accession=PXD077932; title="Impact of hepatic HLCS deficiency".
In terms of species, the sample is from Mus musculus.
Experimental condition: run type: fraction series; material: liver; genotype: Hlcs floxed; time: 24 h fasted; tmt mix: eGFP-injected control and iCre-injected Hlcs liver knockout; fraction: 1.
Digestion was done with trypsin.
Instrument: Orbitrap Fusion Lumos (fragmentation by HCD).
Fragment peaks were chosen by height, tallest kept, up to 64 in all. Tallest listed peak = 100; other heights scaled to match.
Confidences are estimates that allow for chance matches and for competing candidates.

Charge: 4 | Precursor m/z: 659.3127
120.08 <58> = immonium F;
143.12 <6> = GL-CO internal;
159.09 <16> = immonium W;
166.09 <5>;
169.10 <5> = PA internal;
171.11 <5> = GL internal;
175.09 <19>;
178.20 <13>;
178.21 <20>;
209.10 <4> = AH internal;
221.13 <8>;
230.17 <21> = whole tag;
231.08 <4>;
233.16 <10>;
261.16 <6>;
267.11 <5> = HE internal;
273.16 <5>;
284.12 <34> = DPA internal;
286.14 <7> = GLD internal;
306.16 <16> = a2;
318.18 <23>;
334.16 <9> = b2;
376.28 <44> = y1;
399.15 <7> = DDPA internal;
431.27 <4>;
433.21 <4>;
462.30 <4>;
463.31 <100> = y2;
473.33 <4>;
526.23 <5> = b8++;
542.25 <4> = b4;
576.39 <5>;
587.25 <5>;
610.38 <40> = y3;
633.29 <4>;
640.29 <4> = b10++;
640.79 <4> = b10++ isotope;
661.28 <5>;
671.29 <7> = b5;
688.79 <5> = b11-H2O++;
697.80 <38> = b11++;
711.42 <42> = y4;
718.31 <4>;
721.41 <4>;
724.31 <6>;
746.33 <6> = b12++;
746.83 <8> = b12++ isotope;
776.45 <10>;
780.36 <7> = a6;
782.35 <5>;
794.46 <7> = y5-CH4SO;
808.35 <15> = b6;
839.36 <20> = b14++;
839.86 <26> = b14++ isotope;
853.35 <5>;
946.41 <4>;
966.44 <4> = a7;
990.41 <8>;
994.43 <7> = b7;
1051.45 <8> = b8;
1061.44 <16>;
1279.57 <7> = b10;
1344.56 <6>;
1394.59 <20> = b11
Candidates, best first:
1. FWAHEHWGLDDPADVM(+15.99)TFSK(+229.16) - almost certain, 99%
Molecular formula: C119[13C]4H169N28[15N]O34S
Calculated monoisotopic mass: 2633.2212 Da
Precursor error: +0.2 ppm
Share of listed intensity explained: 74%
Cleavages seen: 14 of 19
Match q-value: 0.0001
Protein: 4-aminobutyrate aminotransferase, mitochondrial (Abat, P61922)
Protein's organism: Mus musculus
Precursor neutral mass: 2633.222 Da